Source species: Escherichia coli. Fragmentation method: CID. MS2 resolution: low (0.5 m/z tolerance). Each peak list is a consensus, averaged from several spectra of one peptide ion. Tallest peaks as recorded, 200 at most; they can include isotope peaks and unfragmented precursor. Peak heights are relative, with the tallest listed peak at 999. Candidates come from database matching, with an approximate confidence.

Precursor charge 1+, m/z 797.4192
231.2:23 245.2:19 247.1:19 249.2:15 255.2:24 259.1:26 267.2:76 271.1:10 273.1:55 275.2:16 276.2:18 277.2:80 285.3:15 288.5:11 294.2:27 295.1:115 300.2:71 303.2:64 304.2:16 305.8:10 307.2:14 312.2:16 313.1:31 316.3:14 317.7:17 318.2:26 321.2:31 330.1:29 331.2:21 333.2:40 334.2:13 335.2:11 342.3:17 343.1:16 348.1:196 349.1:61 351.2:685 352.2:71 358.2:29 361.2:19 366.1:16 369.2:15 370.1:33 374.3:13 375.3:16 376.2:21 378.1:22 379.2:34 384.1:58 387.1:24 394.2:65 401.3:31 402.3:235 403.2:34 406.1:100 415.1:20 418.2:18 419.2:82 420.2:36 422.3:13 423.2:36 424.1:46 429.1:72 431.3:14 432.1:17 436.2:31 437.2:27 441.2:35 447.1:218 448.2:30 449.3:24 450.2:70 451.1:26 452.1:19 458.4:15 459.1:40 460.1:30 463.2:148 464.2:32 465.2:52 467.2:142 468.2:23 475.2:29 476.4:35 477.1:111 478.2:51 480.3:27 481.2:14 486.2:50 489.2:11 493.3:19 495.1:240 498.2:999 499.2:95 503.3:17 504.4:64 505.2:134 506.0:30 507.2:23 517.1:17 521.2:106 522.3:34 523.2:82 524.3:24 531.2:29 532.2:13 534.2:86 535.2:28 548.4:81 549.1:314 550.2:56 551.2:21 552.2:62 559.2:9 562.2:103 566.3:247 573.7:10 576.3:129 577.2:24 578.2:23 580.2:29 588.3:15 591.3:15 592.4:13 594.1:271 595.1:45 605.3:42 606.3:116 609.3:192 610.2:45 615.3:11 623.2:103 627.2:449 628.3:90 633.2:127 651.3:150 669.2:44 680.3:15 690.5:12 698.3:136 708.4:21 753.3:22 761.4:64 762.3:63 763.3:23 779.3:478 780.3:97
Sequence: VAEFFGK (99%)
Formula: C39H56N8O10
Calculated mass: 796.4119 Da
Intensity explained: 46%
Backbone bonds with an ion: 6 of 6
Source protein: Chaperone protein DnaK (dnaK, P0A6Y8)
Species: Escherichia coli
Residues the ladder does not order: none
Assignments:
* 351.2 = y3
* 352.2 = y3 13C
* 419.2 = a4
* 447.1 = b4
* 448.2 = b4 13C
* 498.2 = y4
* 499.2 = y4 13C
* 566.3 = a5
* 576.3 = b5-H2O
* 577.2 = b5-H2O 13C
* 594.1 = b5
* 595.1 = b5 13C
* 609.3 = y5-H2O
* 610.2 = y5-H2O 13C
* 623.2 = a6
* 627.2 = y5
* 628.3 = y5 13C
* 633.2 = b6-H2O
* 651.3 = b6
* 698.3 = y6
* 779.3 = parent-H2O